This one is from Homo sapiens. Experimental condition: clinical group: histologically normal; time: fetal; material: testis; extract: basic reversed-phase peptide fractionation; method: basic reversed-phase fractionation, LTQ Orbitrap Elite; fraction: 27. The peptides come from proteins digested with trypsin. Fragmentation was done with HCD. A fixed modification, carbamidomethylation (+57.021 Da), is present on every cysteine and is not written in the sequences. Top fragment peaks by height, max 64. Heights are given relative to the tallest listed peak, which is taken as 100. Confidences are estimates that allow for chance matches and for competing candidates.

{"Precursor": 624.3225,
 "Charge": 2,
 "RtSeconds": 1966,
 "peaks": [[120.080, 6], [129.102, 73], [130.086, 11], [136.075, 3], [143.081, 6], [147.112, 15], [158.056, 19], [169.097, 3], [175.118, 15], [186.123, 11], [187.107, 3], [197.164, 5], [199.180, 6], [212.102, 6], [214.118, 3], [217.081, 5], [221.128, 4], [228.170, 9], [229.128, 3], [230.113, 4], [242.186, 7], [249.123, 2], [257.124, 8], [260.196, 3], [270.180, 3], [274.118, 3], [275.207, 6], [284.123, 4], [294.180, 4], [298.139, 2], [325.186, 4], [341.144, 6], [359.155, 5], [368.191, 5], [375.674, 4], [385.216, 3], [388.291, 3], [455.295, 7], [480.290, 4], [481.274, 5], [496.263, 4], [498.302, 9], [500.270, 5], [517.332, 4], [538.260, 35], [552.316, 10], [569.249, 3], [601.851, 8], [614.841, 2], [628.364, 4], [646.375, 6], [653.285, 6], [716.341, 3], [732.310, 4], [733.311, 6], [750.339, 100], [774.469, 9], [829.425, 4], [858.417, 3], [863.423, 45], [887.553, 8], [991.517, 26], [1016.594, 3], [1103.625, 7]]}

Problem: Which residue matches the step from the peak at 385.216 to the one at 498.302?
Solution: It works out to 113.086, which fits leucine or isoleucine (L/I) (residue mass 113.084).

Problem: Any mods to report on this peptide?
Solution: The answer is yes: carbamylation on the N-terminus.

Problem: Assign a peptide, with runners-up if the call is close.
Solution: (+43.01)-NVKLPDAYER - 99%

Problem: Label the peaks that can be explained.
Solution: Y immonium at 136.075 | b1 at 158.056 | y1 at 175.118 | internal VK at 228.170 | a2 at 229.128 | internal KL at 242.186 | b2 at 257.124 | internal PDA at 284.123 | b3-NH3 at 368.191 | y6^2 at 375.674 | b3 at 385.216 | b4-H2O at 480.290 | b4-NH3 at 481.274 | y8^2 at 496.263 | b4 at 498.302 | y4 at 538.260 | y5 at 653.285 | y6-NH3 at 733.311 | y6 at 750.339 | y7 at 863.423 | y8 at 991.517

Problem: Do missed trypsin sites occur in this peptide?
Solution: 1, on the C-terminal side of K3.

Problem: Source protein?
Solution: Glucose-6-phosphate 1-dehydrogenase (G6PD, P11413), residues 430 to 439.